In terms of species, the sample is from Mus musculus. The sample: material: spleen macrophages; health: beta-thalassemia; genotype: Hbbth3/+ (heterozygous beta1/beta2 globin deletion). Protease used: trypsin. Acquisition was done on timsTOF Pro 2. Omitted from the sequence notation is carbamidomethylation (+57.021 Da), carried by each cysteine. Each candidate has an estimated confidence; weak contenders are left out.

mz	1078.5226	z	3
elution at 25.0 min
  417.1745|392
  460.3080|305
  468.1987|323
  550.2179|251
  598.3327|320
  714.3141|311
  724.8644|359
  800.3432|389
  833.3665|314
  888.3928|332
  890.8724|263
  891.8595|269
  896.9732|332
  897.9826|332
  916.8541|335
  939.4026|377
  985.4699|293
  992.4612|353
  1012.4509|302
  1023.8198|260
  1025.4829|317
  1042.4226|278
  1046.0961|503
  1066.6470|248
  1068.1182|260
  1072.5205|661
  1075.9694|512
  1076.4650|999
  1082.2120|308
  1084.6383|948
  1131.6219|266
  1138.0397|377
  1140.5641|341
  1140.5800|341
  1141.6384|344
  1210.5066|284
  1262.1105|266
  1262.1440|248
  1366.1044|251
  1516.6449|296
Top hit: [-17.0265]-QLQDQDKDKEDDGGHSLEQPGQQTLISLK 60%
Measured neutral mass: 3232.546 Da
Annotated peaks: 1084.64 (y10) | 1072.52 (precursor-H2O+++) | 1140.58 (y21++) | 896.97 (y17++) | 598.33 (y11-NH3++) | 460.31 (y4) | 1262.14 (y23++)